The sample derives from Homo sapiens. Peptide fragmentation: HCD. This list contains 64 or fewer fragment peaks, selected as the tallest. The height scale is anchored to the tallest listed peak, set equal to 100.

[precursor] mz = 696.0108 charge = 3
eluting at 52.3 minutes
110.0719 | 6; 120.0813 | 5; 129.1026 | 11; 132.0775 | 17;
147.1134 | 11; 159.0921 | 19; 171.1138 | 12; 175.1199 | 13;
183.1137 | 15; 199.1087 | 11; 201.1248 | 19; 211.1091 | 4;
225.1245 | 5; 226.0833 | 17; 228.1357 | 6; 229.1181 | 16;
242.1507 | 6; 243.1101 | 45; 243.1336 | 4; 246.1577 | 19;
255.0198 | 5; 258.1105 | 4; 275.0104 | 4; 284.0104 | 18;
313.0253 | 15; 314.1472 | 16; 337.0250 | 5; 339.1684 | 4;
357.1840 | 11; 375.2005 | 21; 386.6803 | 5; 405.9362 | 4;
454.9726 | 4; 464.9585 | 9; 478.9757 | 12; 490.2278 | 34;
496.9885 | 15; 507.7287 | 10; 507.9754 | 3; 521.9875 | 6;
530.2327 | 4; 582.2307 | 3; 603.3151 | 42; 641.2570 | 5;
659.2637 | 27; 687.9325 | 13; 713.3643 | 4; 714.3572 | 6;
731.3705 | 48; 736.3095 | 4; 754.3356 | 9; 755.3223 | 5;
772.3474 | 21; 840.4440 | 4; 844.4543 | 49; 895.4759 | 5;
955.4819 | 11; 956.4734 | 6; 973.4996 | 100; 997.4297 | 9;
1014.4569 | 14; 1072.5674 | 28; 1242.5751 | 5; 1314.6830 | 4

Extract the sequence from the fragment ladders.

Given a precursor m/z of 696.0108 and a charge of 3+, the neutral mass equals 2085.011 Da.

y series, C-terminal residue first, counted from water plus a proton (19.018):
y1 175.1199: +156.1021 = R
y2 246.1577: +71.0378 = A
y3 375.2005: +129.0428 = E
y4 490.2278: +115.0273 = D
y5 603.3151: +113.0873 = L/I
y6 731.3705: +128.0554 = Q
y7 844.4543: +113.0838 = L/I
y8 973.4996: +129.0453 = E
y9 1072.5674: +99.0678 = V
y11 1314.6830: +242.1156 = a mass that would fit E + L/I, or N + Q
Gap between the last y ion and the whole peptide (MH+): 771.33 = residues not identified by this step

Series: b; read from: N-terminus; start: a proton (1.007):
b2 243.1101: +242.1028 = a mass that would fit N + Q
b3 314.1472: +71.0371 = A
b? 659.2637: +345.1165 = residues not identified by this step
b? 772.3474: +113.0837 = L/I
b? 1014.4569: +242.1095 = a mass that would fit E + L/I, or N + Q
b? 1242.5751: +228.1182 = a mass that would fit D + L/I, or E + V

From these steps alone: [242.1028 Da]A[345.1165 Da]L[242.1095 Da]VELQLDEAR. L is written for L/I.

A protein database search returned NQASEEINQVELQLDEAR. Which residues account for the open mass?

The gap of 242.1028 is NQ, calculated 242.102.
The gap of 345.1165 is SEE, calculated 345.117.
The gap of 242.1095 is NQ, calculated 242.102.
The peptide's calculated mass is 2084.997 Da.

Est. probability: 99%
Peak identities:
175.1199  y1
246.1577  y2
375.2005  y3
490.2278  y4
603.3151  y5
731.3705  y6
844.4543  y7
973.4996  y8
1072.5674  y9
1314.6830  y11
243.1101  b2
314.1472  b3
659.2637  b6
772.3474  b7
1014.4569  b9
1242.5751  b11
713.3643  y6-H2O
955.4819  y8-H2O
956.4734  y8-NH3
226.0833  b2-NH3
641.2570  b6-H2O
754.3356  b7-H2O
755.3223  b7-NH3
997.4297  b9-NH3
201.1248  internal-VE-CO
211.1091  internal-VE-H2O
225.1245  internal-EI-H2O
228.1357  internal-IN
229.1181  internal-VE
242.1507  internal-LQ
243.1336  internal-EI